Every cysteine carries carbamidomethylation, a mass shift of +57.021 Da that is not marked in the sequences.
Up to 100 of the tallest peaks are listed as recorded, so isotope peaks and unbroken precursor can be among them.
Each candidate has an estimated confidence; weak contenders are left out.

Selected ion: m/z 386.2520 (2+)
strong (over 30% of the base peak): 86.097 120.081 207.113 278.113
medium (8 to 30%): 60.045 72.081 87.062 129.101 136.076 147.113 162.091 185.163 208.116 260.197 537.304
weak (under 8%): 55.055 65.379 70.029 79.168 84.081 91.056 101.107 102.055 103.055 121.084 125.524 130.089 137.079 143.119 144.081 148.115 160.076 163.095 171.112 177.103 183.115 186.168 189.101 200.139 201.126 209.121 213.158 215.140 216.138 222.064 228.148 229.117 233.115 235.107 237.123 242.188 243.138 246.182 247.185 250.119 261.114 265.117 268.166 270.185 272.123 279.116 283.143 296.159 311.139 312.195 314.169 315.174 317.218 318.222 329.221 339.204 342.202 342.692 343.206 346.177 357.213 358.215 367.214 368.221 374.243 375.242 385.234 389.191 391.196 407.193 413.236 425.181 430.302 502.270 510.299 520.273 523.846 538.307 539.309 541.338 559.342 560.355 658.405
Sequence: LVELAVK
Assignment confidence: 0.95
Modifications: none
Formula: C36H66N8O10
Theoretical neutral mass: 770.4902 Da
Mass error: -1.0 ppm
Matched intensity: 28%
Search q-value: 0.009
From protein: Foldase protein PrsA (prsA, Q04KU8)
Peaks accounted for: 86.097: imm(L/I), 185.163: a2, 147.113: y1, 129.101: y1-H2O, 72.081: imm(V), 246.182: y2, 84.081: imm(K-NH3), 314.169: int. ELA, 317.218: y3, 559.342: y5, 213.158: b2, 296.159: int. ELA-H2O, 342.202: b3, 430.302: y4, 186.168: a2 iso1, 247.185: y2 iso1, 315.174: int. ELA iso1, 541.338: y5-H2O, 148.115: y1 iso1, 101.107: imm(K), 343.206: b3 iso1, 318.222: y3 iso1, 102.055: imm(E)

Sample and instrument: Species listed for the study: Streptococcus pneumoniae TIGR4 and Streptococcus pneumoniae D39. Sample conditions: strain: TIGR4; genotype: wild type; material: cell lysate; extract: size-exclusion fractions 4-5, >10 kDa, SDS-PAGE band. The peptides come from proteins digested with trypsin. Data acquired on Q Exactive HF.